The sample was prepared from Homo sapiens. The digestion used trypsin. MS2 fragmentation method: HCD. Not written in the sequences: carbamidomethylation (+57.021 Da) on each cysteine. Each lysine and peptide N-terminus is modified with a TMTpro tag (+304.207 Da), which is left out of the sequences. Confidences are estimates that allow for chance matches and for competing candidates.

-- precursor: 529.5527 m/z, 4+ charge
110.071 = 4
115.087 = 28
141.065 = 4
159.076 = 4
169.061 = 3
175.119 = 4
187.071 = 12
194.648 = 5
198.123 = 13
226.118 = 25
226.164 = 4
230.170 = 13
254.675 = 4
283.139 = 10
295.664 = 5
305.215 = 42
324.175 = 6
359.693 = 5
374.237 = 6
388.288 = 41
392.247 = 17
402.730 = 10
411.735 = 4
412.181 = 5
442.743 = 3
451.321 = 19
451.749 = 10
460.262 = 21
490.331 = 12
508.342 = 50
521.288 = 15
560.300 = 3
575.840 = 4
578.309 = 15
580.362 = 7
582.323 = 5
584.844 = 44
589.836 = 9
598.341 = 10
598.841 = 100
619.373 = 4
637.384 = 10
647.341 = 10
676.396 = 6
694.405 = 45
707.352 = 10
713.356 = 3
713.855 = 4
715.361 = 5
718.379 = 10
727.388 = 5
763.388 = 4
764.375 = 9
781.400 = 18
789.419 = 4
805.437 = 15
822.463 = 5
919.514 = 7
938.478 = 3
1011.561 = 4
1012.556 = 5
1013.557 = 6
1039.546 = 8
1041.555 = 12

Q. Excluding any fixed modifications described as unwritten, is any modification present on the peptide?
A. No, none.

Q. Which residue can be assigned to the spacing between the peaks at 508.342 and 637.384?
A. The difference is 129.042, which corresponds to glutamate (E), residue mass 129.043.

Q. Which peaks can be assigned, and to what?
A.
int(EG-CO): 159.076
int(EG-H2O): 169.061
int(EG): 187.071
int(PQ-CO): 198.123
int(PQ): 226.118
y1(2+): 226.164
y2(2+): 254.675
int(PQG): 283.139
tag ion: 305.215
b1: 392.247
y5-H2O(2+): 402.730
y5(2+): 411.735
int(PQGE): 412.181
y1: 451.321
y6-NH3(2+): 451.749
y6(2+): 460.262
y2-H2O: 490.331
y2: 508.342
b2: 521.288
b3-H2O: 560.300
b3: 578.309
b6-H2O(2+): 589.836
b6(2+): 598.841
y3-H2O: 619.373
y3: 637.384
y4-H2O: 676.396
y4: 694.405
b4: 707.352
b5: 764.375
y5-NH3: 805.437
y5: 822.463
y6: 919.514

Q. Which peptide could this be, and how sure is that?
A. SEGEGKPQGEGK
P(correct): 0.99

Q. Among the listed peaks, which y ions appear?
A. y1, y2, y3, y4, y5 and y6.

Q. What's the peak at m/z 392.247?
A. m/z 392.247 is identified as b1, representing the first residue (S), charge 1+.